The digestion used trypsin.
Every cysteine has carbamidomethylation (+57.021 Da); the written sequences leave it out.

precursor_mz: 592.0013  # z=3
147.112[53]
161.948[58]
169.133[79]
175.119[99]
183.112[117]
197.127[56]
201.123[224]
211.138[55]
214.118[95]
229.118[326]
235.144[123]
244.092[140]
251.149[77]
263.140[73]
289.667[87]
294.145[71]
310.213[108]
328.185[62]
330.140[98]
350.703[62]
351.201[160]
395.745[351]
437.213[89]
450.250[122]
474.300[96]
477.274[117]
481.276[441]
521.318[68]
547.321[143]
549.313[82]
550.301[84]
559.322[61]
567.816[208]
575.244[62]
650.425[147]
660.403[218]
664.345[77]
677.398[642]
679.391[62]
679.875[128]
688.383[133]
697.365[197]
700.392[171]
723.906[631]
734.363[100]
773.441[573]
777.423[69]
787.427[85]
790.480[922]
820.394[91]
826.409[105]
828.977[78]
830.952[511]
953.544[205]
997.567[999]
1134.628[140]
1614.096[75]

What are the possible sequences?
- LDVAQLHPLSPEVISR | 99%

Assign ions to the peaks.
175.119  y1
201.123  a2
229.118  b2
251.149  internal LH
328.185  b3
350.703  y6++
474.300  y4
567.816  y10++
679.391  y12-H2O++
679.875  y12-NH3++
688.383  y12++
700.392  y6
723.906  y13++
773.441  y14++
777.423  b7
787.427  y7
830.952  y15++
997.567  y9
1134.628  y10

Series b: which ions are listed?
b2, b3 and b7.

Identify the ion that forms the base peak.
At m/z 997.567 the ion is y9, which denotes the last 9 residues (PLSPEVISR), charge 1+.

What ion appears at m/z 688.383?
The peak at m/z 688.383 is the ion y12++, which here means the last 12 residues (QLHPLSPEVISR), charge 2+.

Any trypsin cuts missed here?
Missed sites: 0.